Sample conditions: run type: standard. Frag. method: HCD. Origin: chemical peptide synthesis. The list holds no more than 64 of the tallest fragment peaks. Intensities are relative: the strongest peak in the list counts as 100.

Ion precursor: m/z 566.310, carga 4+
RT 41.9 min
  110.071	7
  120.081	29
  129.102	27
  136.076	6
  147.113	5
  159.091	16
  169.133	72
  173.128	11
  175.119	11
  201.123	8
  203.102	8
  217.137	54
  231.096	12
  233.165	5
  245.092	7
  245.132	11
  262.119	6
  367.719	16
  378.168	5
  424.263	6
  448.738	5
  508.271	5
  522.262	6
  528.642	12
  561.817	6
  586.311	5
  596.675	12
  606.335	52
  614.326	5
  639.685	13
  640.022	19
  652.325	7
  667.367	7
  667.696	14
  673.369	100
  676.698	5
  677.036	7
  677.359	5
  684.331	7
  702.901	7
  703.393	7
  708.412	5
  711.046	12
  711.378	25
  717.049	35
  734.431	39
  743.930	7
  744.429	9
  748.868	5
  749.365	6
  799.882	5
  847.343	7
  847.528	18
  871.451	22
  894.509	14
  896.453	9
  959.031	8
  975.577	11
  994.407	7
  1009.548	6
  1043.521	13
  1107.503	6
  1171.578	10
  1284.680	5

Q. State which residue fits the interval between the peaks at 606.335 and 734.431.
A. The residue matching the gap of 128.096 is lysine (K), residue mass 128.095.

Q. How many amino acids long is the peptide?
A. A total of 19 residues.

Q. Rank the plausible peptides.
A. LMTENIRPNAFQIKGNLFR
Probability correct: 0.99

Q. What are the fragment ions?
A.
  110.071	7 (n/a)
  120.081	29 (imm F)
  129.102	27 (n/a)
  136.076	6 (n/a)
  147.113	5 (n/a)
  159.091	16 (n/a)
  169.133	72 (n/a)
  173.128	11 (n/a)
  175.119	11 (y1)
  201.123	8 (n/a)
  203.102	8 (internal TE-CO)
  217.137	54 (a2)
  231.096	12 (internal TE)
  233.165	5 (n/a)
  245.092	7 (n/a)
  245.132	11 (b2)
  262.119	6 (n/a)
  367.719	16 (y6++)
  378.168	5 (n/a)
  424.263	6 (y7++)
  448.738	5 (n/a)
  508.271	5 (n/a)
  522.262	6 (n/a)
  528.642	12 (n/a)
  561.817	6 (y9++)
  586.311	5 (n/a)
  596.675	12 (y15+++)
  606.335	52 (y5)
  614.326	5 (n/a)
  639.685	13 (y16+++)
  640.022	19 (y16+++ 13C)
  652.325	7 (n/a)
  667.367	7 (n/a)
  667.696	14 (n/a)
  673.369	100 (y17+++)
  676.698	5 (n/a)
  677.036	7 (n/a)
  677.359	5 (n/a)
  684.331	7 (b6-H2O)
  702.901	7 (y12++)
  703.393	7 (n/a)
  708.412	5 (n/a)
  711.046	12 (n/a)
  711.378	25 (n/a)
  717.049	35 (y18+++)
  734.431	39 (y6)
  743.930	7 (n/a)
  744.429	9 (n/a)
  748.868	5 (n/a)
  749.365	6 (n/a)
  799.882	5 (n/a)
  847.343	7 (n/a)
  847.528	18 (n/a)
  871.451	22 (n/a)
  894.509	14 (y15++)
  896.453	9 (n/a)
  959.031	8 (y16++)
  975.577	11 (y8)
  994.407	7 (n/a)
  1009.548	6 (y17++)
  1043.521	13 (n/a)
  1107.503	6 (n/a)
  1171.578	10 (n/a)
  1284.680	5 (n/a)

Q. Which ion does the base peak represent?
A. The peak at m/z 673.369 comes from y17+++, that is, the last 17 residues (TENIRPNAFQIKGNLFR), charge 3+.

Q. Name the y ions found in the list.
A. y1, y5, y6, y7, y8, y9, y12, y15, y16, y17 and y18.